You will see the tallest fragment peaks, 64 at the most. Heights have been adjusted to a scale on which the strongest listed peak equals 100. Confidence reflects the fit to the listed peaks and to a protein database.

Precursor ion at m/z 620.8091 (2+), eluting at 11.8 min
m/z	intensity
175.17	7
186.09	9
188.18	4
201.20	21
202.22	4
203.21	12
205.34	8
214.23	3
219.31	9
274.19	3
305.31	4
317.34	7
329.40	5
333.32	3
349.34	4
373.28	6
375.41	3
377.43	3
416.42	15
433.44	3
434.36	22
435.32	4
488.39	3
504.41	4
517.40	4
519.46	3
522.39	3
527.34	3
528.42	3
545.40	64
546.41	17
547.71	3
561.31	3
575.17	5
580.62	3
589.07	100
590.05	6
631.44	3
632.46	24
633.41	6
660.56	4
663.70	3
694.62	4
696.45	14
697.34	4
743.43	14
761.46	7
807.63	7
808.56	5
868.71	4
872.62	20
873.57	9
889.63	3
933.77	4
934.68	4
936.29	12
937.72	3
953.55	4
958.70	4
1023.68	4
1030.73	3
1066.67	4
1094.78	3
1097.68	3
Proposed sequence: [iTRAQ8plex]-EM[Oxidation]DEQIR (99%)
Chemical formula: C43[13C]7H85N14[15N]O19S | Calculated mass: 1239.6072 Da | Mass error: -2.9 ppm | Cleavages seen: 6 of 6 | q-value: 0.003 | Measured neutral mass: 1239.604 Da | Residues whose order the peaks leave open: none
Explained peaks: 175.17 -> y1, 416.42 -> y3, 434.36 -> b1, 435.32 -> b1 M+1, 527.34 -> y4-H2O, 545.40 -> y4, 546.41 -> y4 M+1, 660.56 -> y5, 696.45 -> b3, 697.34 -> b3 M+1, 953.55 -> b5, 1066.67 -> b6

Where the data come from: Sample: Rattus rattus. The sample: material: INS-1E insulinoma cells; strain: INS-1E. Protein cleavage by trypsin. Instrument = LTQ Orbitrap Velos; fragmentation = CID. Fragment tolerance: 0.5 m/z.